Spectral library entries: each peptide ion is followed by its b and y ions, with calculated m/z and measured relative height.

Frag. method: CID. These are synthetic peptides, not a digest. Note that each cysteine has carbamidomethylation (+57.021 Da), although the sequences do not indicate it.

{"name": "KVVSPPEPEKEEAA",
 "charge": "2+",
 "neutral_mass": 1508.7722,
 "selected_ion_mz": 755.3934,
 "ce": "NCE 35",
 "moz": [228.171,327.239,369.213,387.187,414.271,419.177,511.324,546.308,547.272,548.761,592.278,608.377,610.830,675.351,676.315,691.346,710.870,737.419,773.368,834.472,902.410,963.515,999.463,1091.609,1096.516,1183.548,1220.652,1282.616,1349.695,1381.685],
 "RelativeIntensity": [1,8,2,1,23,1,4,1,11,13,2,1,9,34,21,2,81,51,33,1,2,15,15,13,100,34,5,18,1,7],
 "annotation": ["b2","b3","b7(2+)","y7(2+)","b4","y4","b5","b10(2+)","y5","y10(2+)","y11(2+)","b6","b11(2+)","b12(2+)","y6","y13(2+)","b13(2+)","b7","y7","b8","y8","b9","y9","b10","y10","y11","b11","y12","b12","y13"]}

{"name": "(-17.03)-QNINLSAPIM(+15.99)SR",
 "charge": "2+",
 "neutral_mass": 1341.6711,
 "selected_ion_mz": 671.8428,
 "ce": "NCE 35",
 "moz": [262.151,339.166,409.186,445.742,453.209,502.763,522.270,559.305,566.293,616.327,619.323,653.325,690.360,724.362,777.392,890.476,934.499,1004.519,1081.535,1168.567],
 "RelativeIntensity": [1,2,5,2,12,2,2,2,82,2,100,27,31,16,58,5,2,2,2,1],
 "annotation": ["y2","b3","y3","y8(2+)","b4","y9(2+)","y4","y10(2+)","b5","y11(2+)","y5","b6","y6","b7","y7","y8","b9","y9","b10","b11"]}

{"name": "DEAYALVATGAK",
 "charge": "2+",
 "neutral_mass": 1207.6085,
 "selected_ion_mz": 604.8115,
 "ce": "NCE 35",
 "moz": [218.150,245.077,275.171,316.114,365.727,376.219,447.256,479.177,482.777,546.325,547.298,550.214,659.409,663.298,730.446,762.367,833.404,893.509,934.452,964.546,991.473,1062.510],
 "RelativeIntensity": [2,32,11,41,1,46,58,39,10,61,23,52,55,35,100,41,39,57,20,45,2,19],
 "annotation": ["y2","b2","y3","b3","y8(2+)","y4","y5","b4","y10(2+)","y6","y11(2+)","b5","y7","b6","y8","b7","b8","y9","b9","y10","b10","b11"]}

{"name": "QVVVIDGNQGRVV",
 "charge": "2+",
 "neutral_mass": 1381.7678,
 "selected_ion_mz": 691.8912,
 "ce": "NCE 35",
 "moz": [217.155,228.134,327.203,365.204,373.256,426.271,430.277,479.259,528.793,539.355,558.336,578.328,583.817,627.862,633.352,654.382,672.379,711.404,729.400,825.446,844.427,953.505,957.511,1010.527,1056.580,1155.648,1166.628],
 "RelativeIntensity": [2,3,7,3,5,8,21,3,5,23,11,16,67,7,100,24,17,6,40,3,71,11,23,4,14,10,12],
 "annotation": ["y2","b2","b3","y7(2+)","y3","b4","y4","y9(2+)","y10(2+)","b5","y5","y11(2+)","b11(2+)","y12(2+)","b12(2+)","b6","y6","b7","y7","b8","y8","b9","y9","b10","y10","y11","b11"]}

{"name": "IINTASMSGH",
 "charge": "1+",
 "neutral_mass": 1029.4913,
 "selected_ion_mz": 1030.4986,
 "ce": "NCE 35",
 "moz": [300.130,341.218,431.171,442.266,513.303,518.203,589.240,600.335,690.288,731.376,804.331,818.408,875.429,917.415],
 "RelativeIntensity": [10,2,29,5,9,80,33,28,51,19,100,19,29,11],
 "annotation": ["y3","b3","y4","b4","b5","y5","y6","b6","y7","b7","y8","b8","b9","y9"]}

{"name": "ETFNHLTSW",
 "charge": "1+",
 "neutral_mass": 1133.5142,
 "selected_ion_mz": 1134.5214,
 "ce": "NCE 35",
 "moz": [506.261,629.268,643.320,742.352,757.363,843.400,904.431,930.432,1005.479],
 "RelativeIntensity": [2,28,12,100,9,50,10,52,8],
 "annotation": ["y4","b5","y5","b6","y6","b7","y7","b8","y8"]}

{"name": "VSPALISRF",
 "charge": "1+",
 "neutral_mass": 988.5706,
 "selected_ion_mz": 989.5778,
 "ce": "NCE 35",
 "moz": [322.187,355.198,409.219,468.282,522.303,581.366,635.388,668.398,706.425,803.477,824.499,890.509],
 "RelativeIntensity": [3,3,5,25,5,18,8,4,2,29,100,2],
 "annotation": ["y2","b4","y3","b5","y4","b6","y5","b7","y6","y7","b8","y8"]}

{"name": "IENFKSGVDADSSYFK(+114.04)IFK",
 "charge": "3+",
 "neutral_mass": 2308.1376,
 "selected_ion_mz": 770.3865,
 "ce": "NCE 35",
 "moz": [243.134,294.181,325.205,357.177,360.190,398.739,407.265,438.235,480.271,495.748,504.245,523.787,531.267,567.303,588.780,624.817,632.340,649.403,660.335,675.812,717.849,719.372,757.344,776.394,795.894,796.472,830.878,839.410,875.462,903.457,951.947,959.535,976.991,990.489,1008.489,1034.013,1046.567,1061.526,1082.023,1098.534,1133.599,1176.553,1248.626,1263.585,1319.663,1350.617,1434.690,1513.681,1660.749],
 "RelativeIntensity": [13,20,7,12,1,6,17,9,11,8,13,10,6,39,15,11,23,46,18,8,13,14,9,2,3,89,10,13,16,19,19,54,8,24,39,100,38,12,47,22,21,20,10,7,4,6,1,3,2],
 "annotation": ["b2","y2","y4(2+)","b3","b6(2+)","y5(2+)","y3","b8(2+)","y6(2+)","b9(2+)","b4","y7(2+)","b10(2+)","y8(2+)","b11(2+)","y9(2+)","b5","y4","y10(2+)","b13(2+)","y11(2+)","b6","b14(2+)","b7","y13(2+)","y5","b15(2+)","y14(2+)","b8","y15(2+)","b16(2+)","y6","y16(2+)","b9","b17(2+)","y17(2+)","y7","b10","b18(2+)","y18(2+)","y8","b11","y9","b12","y10","b13","y11","b14","b15"]}